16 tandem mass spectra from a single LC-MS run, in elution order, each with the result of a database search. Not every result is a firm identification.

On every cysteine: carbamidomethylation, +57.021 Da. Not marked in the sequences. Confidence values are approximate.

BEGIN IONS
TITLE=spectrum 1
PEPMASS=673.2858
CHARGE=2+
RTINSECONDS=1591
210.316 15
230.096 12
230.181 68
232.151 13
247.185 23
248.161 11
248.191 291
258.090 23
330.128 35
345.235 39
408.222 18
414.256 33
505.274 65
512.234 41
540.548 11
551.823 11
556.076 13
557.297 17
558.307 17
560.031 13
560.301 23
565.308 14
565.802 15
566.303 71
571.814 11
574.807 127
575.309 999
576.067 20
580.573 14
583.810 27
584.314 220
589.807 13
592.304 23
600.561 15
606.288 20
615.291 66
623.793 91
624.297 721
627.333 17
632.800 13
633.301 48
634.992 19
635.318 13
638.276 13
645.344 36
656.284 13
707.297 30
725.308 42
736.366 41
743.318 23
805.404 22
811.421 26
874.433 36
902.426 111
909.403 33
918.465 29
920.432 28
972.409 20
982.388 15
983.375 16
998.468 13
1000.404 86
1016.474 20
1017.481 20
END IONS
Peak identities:
- y2, 248.191
- y3, 408.222
- y4, 505.274
- y5, 592.304
- y7, 736.366
- b2, 330.128
- y2-18, 230.181
- y9-98, 918.465
- b2-98, 232.151
- b3-98, 345.235
- b4-98, 512.234
- b6-98, 656.284
- b7-98, 743.318
- b9-98, 1000.404
- prec-98^2, 624.297
Shortlist:
1) R[Label:13C(6)]S[Phospho]LS[Phospho]GSSPCPK[Label:2H(4)]	0.95

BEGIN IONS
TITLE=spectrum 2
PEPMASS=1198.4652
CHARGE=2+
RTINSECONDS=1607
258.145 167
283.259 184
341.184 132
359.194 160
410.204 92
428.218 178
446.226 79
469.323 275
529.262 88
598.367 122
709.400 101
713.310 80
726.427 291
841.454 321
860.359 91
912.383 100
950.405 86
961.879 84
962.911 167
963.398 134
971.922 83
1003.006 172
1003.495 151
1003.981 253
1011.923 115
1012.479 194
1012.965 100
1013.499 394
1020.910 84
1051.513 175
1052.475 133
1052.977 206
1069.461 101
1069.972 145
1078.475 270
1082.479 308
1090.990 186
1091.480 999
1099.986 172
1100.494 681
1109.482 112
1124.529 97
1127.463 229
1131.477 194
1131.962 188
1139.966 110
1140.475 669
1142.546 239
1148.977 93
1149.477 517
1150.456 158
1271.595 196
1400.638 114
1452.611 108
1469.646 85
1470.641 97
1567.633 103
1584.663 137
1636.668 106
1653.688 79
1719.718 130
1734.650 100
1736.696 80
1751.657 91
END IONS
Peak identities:
- y2, 283.259
- y4, 469.323
- y5, 598.367
- y6, 726.427
- y7, 841.454
- y9, 1013.499
- y10, 1142.546
- y11, 1271.595
- y12, 1400.638
- y13, 1567.633
- b3, 258.145
- b4, 359.194
- b5, 446.226
- y6-17, 709.400
- y10-18, 1124.529
- y13-98, 1469.646
- y18-98^2, 1020.910
- b4-18, 341.184
- b5-18, 428.218
- b6-18, 529.262
- prec-98^2, 1149.477
- y13-98 isotope, 1470.641
Shortlist:
1) TGVTSTS[Phospho]DS[Phospho]EEEGDDQEGEK[Label:2H(4)]K[Label:2H(4)]	0.65
2) TGVTST[Phospho]SDS[Phospho]EEEGDDQEGEK[Label:2H(4)]K[Label:2H(4)]	0.25
3) TGVTS[Phospho]TSDS[Phospho]EEEGDDQEGEK[Label:2H(4)]K[Label:2H(4)]	0.05

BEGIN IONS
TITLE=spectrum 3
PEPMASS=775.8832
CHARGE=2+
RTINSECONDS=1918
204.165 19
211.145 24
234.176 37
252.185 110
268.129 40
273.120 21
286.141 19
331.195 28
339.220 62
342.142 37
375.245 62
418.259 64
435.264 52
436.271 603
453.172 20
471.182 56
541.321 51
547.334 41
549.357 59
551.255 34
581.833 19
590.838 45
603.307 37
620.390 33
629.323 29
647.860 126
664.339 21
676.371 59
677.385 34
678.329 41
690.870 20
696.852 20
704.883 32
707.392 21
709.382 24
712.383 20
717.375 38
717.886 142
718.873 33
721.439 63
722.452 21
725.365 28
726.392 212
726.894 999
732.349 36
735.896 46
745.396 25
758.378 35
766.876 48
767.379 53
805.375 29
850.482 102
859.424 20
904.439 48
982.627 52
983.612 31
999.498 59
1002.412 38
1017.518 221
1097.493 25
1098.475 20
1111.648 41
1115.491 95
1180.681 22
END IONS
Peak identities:
- y2, 252.185
- y3, 339.220
- y4, 436.271
- y5, 549.357
- y6, 620.390
- y7, 721.439
- y8, 850.482
- y10, 1111.648
- y12^2, 696.852
- y13^2, 725.365
- b3, 273.120
- b9, 1002.412
- b10, 1115.491
- y2-18, 234.176
- y4-18, 418.259
- y11-98, 1180.681
- y11-98^2, 590.838
- y12-98^2, 647.860
- y13-98^2, 676.371
- b4-98, 342.142
- b5-98, 471.182
- b6-98, 603.307
- b7-98, 732.349
- b9-98, 904.439
- b10-98, 1017.518
- b10-18, 1097.493
- b10-17, 1098.475
- prec-98^2, 726.894
- prec-18^2, 766.876
- prec-17^2, 767.379
- internal-LP, 211.145
- internal-PST-18, 268.129
- internal-PST, 286.141
Shortlist:
1) TGNS[Phospho]EK[Label:2H(4)]ETALPSTK[Label:2H(4)]	0.99

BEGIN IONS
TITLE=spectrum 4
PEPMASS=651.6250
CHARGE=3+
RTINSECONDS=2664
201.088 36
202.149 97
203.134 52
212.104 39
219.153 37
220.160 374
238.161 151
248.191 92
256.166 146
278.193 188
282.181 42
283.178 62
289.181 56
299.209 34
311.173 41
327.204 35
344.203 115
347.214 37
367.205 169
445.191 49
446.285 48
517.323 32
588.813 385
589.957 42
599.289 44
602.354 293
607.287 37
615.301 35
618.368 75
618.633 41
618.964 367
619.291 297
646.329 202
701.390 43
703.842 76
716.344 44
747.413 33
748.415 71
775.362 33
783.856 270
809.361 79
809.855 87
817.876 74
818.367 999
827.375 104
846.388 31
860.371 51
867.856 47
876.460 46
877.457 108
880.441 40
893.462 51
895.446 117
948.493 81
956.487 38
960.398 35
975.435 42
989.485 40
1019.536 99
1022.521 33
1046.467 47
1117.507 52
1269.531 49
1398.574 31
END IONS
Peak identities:
- y2, 238.161
- y3, 367.205
- y10^2, 588.813
- y11^2, 646.329
- y12^2, 703.842
- y13^2, 783.856
- b2, 220.160
- y8-17, 989.485
- y14-98^2, 818.367
- b2-18, 202.149
- b2-17, 203.134
- b3-98, 289.181
- b14-98^2, 809.361
- prec-98^3, 618.964
- b14-98^2 isotope, 809.855
Shortlist:
1) SK[Label:2H(4)]S[Phospho]CDDGLNTFR[Label:13C(6)]DEGR[Label:13C(6)]	0.85
2) anything else	0.15

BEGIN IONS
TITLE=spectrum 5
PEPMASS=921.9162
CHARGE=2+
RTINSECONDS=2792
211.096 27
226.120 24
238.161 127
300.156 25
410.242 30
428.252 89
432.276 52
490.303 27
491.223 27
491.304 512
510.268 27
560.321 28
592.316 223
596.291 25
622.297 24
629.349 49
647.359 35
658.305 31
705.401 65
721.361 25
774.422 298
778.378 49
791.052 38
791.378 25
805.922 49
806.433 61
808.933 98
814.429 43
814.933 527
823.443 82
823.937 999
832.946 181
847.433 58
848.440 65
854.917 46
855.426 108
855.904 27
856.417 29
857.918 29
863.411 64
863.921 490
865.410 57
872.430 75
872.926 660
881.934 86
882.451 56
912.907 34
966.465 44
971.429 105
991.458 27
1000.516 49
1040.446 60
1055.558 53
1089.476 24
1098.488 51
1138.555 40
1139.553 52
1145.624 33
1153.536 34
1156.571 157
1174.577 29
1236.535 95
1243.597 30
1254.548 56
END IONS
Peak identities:
- y2, 238.161
- y5, 491.304
- y6, 658.305
- y9, 971.429
- b5, 592.316
- b6, 705.401
- b9, 1098.488
- y6-98, 560.321
- y7-98, 647.359
- y10-98, 1040.446
- y11-98, 1153.536
- b7-98, 774.422
- b9-98, 1000.516
- b11-98, 1254.548
- prec-98^2, 872.926
- prec-18^2, 912.907
Shortlist:
1) R[Label:13C(6)]VTNDIS[Phospho]PESS[Phospho]PGVGR[Label:13C(6)]	0.90

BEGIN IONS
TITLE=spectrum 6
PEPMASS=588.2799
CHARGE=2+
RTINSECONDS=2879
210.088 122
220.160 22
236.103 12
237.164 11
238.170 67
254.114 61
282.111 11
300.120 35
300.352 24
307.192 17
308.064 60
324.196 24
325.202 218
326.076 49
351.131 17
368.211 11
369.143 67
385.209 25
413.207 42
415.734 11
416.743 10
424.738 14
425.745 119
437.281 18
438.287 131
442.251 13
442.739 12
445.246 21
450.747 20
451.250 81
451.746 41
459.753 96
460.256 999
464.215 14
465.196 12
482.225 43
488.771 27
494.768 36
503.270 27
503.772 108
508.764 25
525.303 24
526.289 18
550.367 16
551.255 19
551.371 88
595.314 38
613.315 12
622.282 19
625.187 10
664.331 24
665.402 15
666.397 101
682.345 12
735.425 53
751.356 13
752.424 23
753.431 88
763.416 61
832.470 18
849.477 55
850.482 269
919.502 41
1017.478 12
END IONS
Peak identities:
- y2, 238.170
- y3, 325.202
- y4, 438.287
- y5, 551.371
- y6, 666.397
- y7, 753.431
- y8, 850.482
- y8^2, 425.745
- y9, 1017.478
- b3, 326.076
- b6, 625.187
- y2-18, 220.160
- y3-18, 307.192
- y7-18, 735.425
- y7-18^2, 368.211
- y8-18, 832.470
- y8-18^2, 416.743
- y9-98, 919.502
- y9-98^2, 460.256
- y10-98^2, 503.772
- b3-18, 308.064
- internal-PSD-18, 282.111
- internal-PSD, 300.120
- internal-PSDI, 413.207
- internal-PSDII, 526.289
- internal-PSDIIS, 613.315
Shortlist:
1) ASS[Phospho]PSDIISSK[Label:2H(4)]	0.99

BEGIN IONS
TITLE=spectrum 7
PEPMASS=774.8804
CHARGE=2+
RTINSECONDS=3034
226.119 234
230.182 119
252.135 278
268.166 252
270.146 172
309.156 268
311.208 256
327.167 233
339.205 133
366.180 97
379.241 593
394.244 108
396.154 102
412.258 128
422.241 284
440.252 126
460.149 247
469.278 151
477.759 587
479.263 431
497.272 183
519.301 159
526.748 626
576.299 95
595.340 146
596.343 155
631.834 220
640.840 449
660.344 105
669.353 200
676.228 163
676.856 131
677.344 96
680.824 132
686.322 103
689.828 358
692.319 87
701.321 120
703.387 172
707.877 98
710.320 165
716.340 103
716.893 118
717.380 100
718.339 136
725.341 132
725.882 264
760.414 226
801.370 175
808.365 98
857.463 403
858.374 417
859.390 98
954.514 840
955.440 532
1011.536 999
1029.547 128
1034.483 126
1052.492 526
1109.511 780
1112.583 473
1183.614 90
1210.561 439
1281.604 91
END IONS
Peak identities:
- y3, 379.241
- y7, 801.370
- y8, 858.374
- y9, 955.440
- y10, 1052.492
- y10^2, 526.748
- y11, 1109.511
- y12, 1210.561
- y13, 1281.604
- y14^2, 689.828
- y15^2, 718.339
- b3, 268.166
- b4, 339.205
- b5, 440.252
- b6, 497.272
- y5-98, 519.301
- y7-98, 703.387
- y8-98, 760.414
- y9-98, 857.463
- y10-98, 954.514
- y10-18, 1034.483
- y10-98^2, 477.759
- y11-98, 1011.536
- y12-98, 1112.583
- y13-98, 1183.614
- y14-98^2, 640.840
- y14-18^2, 680.824
- y15-98^2, 669.353
- b5-18, 422.241
- b6-18, 479.263
- a4, 311.208
- a5, 412.258
- a6, 469.278
- internal-GPA, 226.119
- internal-GPP, 252.135
- internal-PAT, 270.146
- internal-GPPG, 309.156
- internal-GPAT, 327.167
Shortlist:
1) LGPATGPPGPSAS[Phospho]PTR[Label:13C(6)]	0.95

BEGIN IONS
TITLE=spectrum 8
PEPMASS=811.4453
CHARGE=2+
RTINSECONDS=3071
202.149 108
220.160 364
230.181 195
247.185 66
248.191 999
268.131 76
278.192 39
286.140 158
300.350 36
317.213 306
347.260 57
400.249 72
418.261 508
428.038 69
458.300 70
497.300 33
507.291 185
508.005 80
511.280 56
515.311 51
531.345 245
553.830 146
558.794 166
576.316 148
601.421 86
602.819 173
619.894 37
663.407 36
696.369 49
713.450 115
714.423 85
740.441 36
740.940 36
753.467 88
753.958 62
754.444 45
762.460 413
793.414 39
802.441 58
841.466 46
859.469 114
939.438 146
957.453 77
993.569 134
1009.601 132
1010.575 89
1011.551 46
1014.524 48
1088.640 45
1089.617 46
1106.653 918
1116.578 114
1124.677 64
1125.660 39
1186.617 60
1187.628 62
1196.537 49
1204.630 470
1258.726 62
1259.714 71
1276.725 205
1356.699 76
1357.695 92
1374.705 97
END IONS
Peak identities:
- y2, 248.191
- y3, 347.260
- y5, 531.345
- y11, 1204.630
- y11^2, 602.819
- b3, 286.140
- b4, 418.261
- b5, 515.311
- b13, 1374.705
- y2-18, 230.181
- y7-98, 713.450
- y7-18, 793.414
- y10-98, 1009.601
- y11-98, 1106.653
- y11-18, 1186.617
- y11-98^2, 553.830
- y12-98^2, 619.894
- y13-98^2, 663.407
- b3-18, 268.131
- b4-18, 400.249
- b5-18, 497.300
- b10-98, 993.569
- b13-98, 1276.725
- b13-18, 1356.699
- prec-98^2, 762.460
- prec-18^2, 802.441
- internal-SK[Label:2H(4)]-18, 202.149
- internal-SK[Label:2H(4)], 220.160
- internal-PSK[Label:2H(4)], 317.213
- internal-PPAQL, 507.291
- y11-18 isotope, 1187.628
- b13-18 isotope, 1357.695
Shortlist:
1) TPSK[Label:2H(4)]PPAQLS[Phospho]PSVPK[Label:2H(4)]	0.99

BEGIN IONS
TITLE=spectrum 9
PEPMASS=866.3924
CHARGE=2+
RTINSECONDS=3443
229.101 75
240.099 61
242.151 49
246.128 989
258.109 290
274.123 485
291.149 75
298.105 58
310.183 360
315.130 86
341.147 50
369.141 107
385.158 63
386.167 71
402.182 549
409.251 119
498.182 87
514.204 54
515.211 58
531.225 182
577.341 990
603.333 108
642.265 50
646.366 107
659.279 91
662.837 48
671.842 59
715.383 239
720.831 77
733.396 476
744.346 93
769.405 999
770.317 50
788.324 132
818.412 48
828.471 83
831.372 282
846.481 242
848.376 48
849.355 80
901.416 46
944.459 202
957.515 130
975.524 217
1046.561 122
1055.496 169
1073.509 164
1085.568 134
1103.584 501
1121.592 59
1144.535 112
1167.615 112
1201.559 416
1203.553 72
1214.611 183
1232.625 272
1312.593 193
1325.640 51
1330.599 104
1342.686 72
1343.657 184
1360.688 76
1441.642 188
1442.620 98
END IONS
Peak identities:
- y2, 310.183
- y3, 409.251
- y5, 577.341
- y6, 744.346
- y7, 831.372
- y8, 944.459
- y9, 1073.509
- y10, 1144.535
- y11, 1201.559
- y12, 1330.599
- b2, 274.123
- b3, 402.182
- b4, 531.225
- b6, 659.279
- b7, 788.324
- b8, 901.416
- y6-98, 646.366
- y7-98, 733.396
- y8-98, 846.481
- y9-98, 975.524
- y9-18, 1055.496
- y10-98, 1046.561
- y11-98, 1103.584
- y12-98, 1232.625
- y12-18, 1312.593
- y13-98, 1360.688
- y13-17, 1441.642
- y13-18^2, 720.831
- b3-17, 385.158
- b4-17, 514.204
- b7-18, 770.317
- a2, 246.128
- internal-QE-18, 240.099
- internal-LQ, 242.151
- internal-QE, 258.109
- internal-QEG, 315.130
- internal-QEGA, 386.167
Shortlist:
1) CLQEGAEISS[Phospho]PAVER[Label:13C(6)]	0.99

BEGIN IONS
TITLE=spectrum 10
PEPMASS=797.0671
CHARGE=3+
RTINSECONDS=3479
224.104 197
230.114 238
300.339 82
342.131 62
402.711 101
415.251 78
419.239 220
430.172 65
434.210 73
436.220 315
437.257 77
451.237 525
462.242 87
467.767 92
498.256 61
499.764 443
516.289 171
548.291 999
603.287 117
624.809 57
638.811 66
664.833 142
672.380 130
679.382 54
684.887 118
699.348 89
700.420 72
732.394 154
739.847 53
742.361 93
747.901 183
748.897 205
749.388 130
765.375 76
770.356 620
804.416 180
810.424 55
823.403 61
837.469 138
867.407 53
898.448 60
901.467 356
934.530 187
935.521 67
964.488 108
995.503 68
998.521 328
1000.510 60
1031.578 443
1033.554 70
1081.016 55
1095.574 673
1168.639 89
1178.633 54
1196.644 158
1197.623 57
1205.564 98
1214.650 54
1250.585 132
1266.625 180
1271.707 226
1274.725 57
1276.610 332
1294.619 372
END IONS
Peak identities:
- y7, 804.416
- y7^2, 402.711
- y8, 901.467
- y8^2, 451.237
- y9, 998.521
- y9^2, 499.764
- y10, 1095.574
- y10^2, 548.291
- y16^2, 810.424
- b6, 770.356
- b7, 867.407
- b7^2, 434.210
- b12, 1294.619
- y8-64, 837.469
- y8-64^2, 419.239
- y9-64^2, 467.767
- y10-64, 1031.578
- y10-64^2, 516.289
- b4-98, 462.242
- b6-98, 672.380
- b11-18, 1205.564
- b11-18^2, 603.287
- b12-98, 1196.644
- b12-18, 1276.610
- b12-18^2, 638.811
- a6, 742.361
- a12, 1266.625
Shortlist:
1) TR[Label:13C(6)]S[Phospho]EPLPPSATAPPPPGPM[Oxidation]QPR[Label:13C(6)]	0.70
2) T[Phospho]R[Label:13C(6)]SEPLPPSATAPPPPGPM[Oxidation]QPR[Label:13C(6)]	0.20

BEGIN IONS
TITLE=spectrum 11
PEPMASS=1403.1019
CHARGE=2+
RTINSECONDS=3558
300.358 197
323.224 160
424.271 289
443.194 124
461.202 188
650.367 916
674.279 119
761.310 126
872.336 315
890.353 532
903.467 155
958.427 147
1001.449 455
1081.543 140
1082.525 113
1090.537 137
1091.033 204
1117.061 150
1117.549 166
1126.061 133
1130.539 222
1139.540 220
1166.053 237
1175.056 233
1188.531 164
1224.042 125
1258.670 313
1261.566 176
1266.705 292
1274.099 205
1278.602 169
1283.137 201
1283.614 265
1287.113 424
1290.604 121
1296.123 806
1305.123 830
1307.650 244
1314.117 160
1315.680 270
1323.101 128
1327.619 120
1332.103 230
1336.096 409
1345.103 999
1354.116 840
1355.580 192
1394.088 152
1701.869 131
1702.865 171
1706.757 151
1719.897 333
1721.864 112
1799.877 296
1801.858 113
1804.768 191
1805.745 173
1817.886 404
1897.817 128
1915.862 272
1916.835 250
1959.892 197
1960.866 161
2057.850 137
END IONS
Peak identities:
- y3, 323.224
- y4, 424.271
- y6, 650.367
- y9, 1001.449
- y17, 1915.862
- y17^2, 958.427
- y21^2, 1188.531
- y22^2, 1224.042
- b7, 674.279
- b8, 761.310
- b9, 890.353
- b17, 1804.768
- y9-98, 903.467
- y17-98, 1817.886
- y21-98^2, 1139.540
- y22-98^2, 1175.056
- b9-18, 872.336
- b20-98, 2057.850
- prec-98^2, 1354.116
- prec-18^2, 1394.088
- internal-PFSE, 461.202
Shortlist:
1) GEGDAPFSEPGTTS[Phospho]TQR[Label:13C(6)]PSS[Phospho]PETATK[Label:2H(4)]	0.30
2) GEGDAPFSEPGTTST[Phospho]QR[Label:13C(6)]PSS[Phospho]PETATK[Label:2H(4)]	0.25
3) GEGDAPFSEPGT[Phospho]TSTQR[Label:13C(6)]PSS[Phospho]PETATK[Label:2H(4)]	0.15
4) GEGDAPFSEPGTT[Phospho]STQR[Label:13C(6)]PSS[Phospho]PETATK[Label:2H(4)]	0.15
5) anything else	0.15

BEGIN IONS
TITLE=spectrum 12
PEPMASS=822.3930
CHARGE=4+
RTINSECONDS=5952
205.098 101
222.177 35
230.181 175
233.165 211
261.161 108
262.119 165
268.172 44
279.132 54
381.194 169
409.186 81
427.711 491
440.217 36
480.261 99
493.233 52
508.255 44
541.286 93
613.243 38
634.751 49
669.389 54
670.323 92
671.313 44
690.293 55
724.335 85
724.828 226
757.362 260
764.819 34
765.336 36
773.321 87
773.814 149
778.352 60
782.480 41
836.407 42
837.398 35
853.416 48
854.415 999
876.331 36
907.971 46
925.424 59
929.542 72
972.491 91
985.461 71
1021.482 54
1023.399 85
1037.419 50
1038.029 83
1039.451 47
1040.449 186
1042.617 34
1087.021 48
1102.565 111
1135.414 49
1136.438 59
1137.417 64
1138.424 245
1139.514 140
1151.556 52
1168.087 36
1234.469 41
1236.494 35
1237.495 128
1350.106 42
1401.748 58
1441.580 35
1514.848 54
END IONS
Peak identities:
- y2, 268.172
- y4, 541.286
- y5, 670.323
- y6, 757.362
- y7, 854.415
- y7^2, 427.711
- y8, 985.461
- y8^2, 493.233
- b2, 261.161
- b8, 929.542
- b9, 1042.617
- b12, 1401.748
- b13, 1514.848
- b18^2, 1087.021
- b19^2, 1151.556
- y7-18, 836.407
- y7-17, 837.398
- b19-98^2, 1102.565
- b20-98^2, 1168.087
- a2, 233.165
- internal-PK[Label:2H(4)], 230.181
- internal-PNLD, 440.217
- internal-PK[Label:2H(4)]PNLD, 669.389
Shortlist:
1) IFPK[Label:2H(4)]PNLDITEEIK[Label:2H(4)]EDS[Phospho]DEMPSECISR[Label:13C(6)]	0.90
2) IFPK[Label:2H(4)]PNLDIT[Phospho]EEIK[Label:2H(4)]EDSDEMPSECISR[Label:13C(6)]	0.05

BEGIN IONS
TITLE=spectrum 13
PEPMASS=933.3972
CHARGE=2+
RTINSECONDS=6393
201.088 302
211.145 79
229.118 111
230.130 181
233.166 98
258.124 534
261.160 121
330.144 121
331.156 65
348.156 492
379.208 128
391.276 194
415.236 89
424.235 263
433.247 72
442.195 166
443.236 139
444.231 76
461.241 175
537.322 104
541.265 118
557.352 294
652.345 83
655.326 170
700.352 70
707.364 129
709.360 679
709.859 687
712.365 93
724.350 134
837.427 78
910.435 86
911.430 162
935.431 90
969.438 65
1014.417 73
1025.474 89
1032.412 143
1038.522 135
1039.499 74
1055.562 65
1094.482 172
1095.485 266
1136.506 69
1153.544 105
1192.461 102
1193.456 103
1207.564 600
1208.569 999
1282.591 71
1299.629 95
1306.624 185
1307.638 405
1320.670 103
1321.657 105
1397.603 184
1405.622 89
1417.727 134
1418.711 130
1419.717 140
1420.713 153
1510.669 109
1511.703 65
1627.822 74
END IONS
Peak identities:
- y3, 391.276
- y5, 655.326
- y9, 1136.506
- b2, 258.124
- y5-98, 557.352
- y6-98, 724.350
- y7-98, 837.427
- y8-17, 1032.412
- y9-98, 1038.522
- y10-98, 1153.544
- y11-98, 1282.591
- y12-98, 1397.603
- y13-98, 1510.669
- b10-18, 1193.456
- a2, 230.130
Shortlist:
1) AWLDEDSNLS[Phospho]PS[Phospho]PLR[Label:13C(6)]	0.99

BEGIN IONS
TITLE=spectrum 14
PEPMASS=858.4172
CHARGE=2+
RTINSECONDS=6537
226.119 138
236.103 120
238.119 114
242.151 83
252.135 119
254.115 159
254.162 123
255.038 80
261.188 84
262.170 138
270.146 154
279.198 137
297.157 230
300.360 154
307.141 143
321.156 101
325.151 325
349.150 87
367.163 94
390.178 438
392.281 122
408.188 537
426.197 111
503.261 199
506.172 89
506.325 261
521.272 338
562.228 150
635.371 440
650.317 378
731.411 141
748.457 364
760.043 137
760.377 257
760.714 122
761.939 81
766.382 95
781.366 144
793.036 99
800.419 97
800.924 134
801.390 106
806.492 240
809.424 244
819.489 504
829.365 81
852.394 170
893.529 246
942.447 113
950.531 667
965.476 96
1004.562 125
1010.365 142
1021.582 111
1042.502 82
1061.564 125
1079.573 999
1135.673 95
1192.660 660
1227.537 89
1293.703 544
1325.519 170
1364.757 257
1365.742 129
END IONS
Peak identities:
- y2, 279.198
- y3, 392.281
- y4, 506.325
- y5, 635.371
- y6, 748.457
- y7, 819.489
- y8, 950.531
- y9, 1079.573
- y10, 1192.660
- y11, 1293.703
- y12, 1364.757
- y13^2, 731.411
- b2, 255.038
- y2-18, 261.188
- y2-17, 262.170
- y9-18, 1061.564
- b3-98, 254.115
- b4-98, 325.151
- b5-98, 426.197
- b5-18, 506.172
- prec-98^2, 809.424
- internal-LQ, 242.151
- internal-PAT-18, 252.135
- internal-PAT, 270.146
Shortlist:
1) SS[Phospho]PATLEMAIENLQK[Label:2H(4)]	0.85
2) S[Phospho]SPATLEMAIENLQK[Label:2H(4)]	0.10

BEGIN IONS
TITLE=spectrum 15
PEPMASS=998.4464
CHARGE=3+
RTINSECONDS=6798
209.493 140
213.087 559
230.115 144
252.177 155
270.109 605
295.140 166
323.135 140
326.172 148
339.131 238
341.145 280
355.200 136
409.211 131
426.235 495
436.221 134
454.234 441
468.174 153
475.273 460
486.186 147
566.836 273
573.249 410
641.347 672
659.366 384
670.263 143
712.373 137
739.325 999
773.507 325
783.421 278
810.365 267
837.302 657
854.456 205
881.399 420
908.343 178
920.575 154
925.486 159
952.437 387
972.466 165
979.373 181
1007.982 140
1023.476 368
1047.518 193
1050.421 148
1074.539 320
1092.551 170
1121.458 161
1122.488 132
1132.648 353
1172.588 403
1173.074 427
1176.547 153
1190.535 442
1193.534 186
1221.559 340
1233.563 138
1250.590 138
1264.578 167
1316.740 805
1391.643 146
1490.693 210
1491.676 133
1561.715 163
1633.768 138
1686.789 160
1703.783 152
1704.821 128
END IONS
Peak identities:
- y2, 252.177
- y5, 573.249
- y7, 837.302
- y8, 908.343
- y9, 979.373
- y10, 1050.421
- y11, 1121.458
- b4, 341.145
- b5, 454.234
- b17, 1686.789
- b19^2, 972.466
- b20^2, 1007.982
- y5-98, 475.273
- y7-98, 739.325
- y8-98, 810.365
- y9-98, 881.399
- y10-98, 952.437
- y11-98, 1023.476
- y24-98^2, 1221.559
- b4-18, 323.135
- b5-18, 436.221
- a5, 426.235
- internal-GPD, 270.109
- internal-PDL, 326.172
Shortlist:
1) AGPDLPSLPSHALEDEGWAAAAPS[Phospho]PGS[Phospho]AR[Label:13C(6)]	0.90

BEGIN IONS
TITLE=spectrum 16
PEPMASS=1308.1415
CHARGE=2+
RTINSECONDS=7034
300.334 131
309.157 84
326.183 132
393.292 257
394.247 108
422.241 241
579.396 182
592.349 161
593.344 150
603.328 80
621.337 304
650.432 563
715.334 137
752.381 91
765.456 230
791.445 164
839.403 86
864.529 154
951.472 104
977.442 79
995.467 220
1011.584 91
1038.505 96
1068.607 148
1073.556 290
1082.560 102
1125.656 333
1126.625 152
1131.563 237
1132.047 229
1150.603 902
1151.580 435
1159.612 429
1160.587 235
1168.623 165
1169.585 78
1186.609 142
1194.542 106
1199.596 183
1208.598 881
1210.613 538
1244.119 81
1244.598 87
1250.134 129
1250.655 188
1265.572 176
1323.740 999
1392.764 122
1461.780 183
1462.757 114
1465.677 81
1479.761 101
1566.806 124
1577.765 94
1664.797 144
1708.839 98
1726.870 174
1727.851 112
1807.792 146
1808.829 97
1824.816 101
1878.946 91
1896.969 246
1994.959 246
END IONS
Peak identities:
- y3, 393.292
- y5, 579.396
- y6, 650.432
- y7, 765.456
- y8, 864.529
- y9, 1011.584
- y10, 1068.607
- y11, 1125.656
- y13, 1323.740
- y15, 1577.765
- y16, 1664.797
- y17, 1824.816
- y19, 1994.959
- y22^2, 1131.563
- y24^2, 1208.598
- y25^2, 1244.119
- b8, 621.337
- b10, 791.445
- b11, 951.472
- b12, 1038.505
- y14-98, 1392.764
- y15-98, 1479.761
- y16-98, 1566.806
- y17-98, 1726.870
- y17-17, 1807.792
- y19-98, 1896.969
- y22-98^2, 1082.560
- y24-98^2, 1159.612
- y24-18^2, 1199.596
- b8-18, 603.328
- b14-98, 1194.542
- a8, 593.344
- internal-PGPG, 309.157
- internal-PGPGL, 422.241
Shortlist:
1) AGAPGPGLGLCSSS[Phospho]PTGGFVDASVLVR[Label:13C(6)]	0.98

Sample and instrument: This sample is of Homo sapiens origin. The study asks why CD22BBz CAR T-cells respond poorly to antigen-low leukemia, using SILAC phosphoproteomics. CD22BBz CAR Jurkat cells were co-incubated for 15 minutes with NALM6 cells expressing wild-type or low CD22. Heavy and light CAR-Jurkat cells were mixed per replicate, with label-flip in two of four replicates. Sample conditions: strain: Jurkat (CD22BBz CAR clone) co-incubated with NALM6; material: cells; time: 15 min co-incubation; extract: phosphopeptides (TiO2 and Fe-NTA enrichment); fraction: high pH fraction 11. Peptides were produced with trypsin as the protease. Run on Q Exactive HF-X, fragmented with HCD.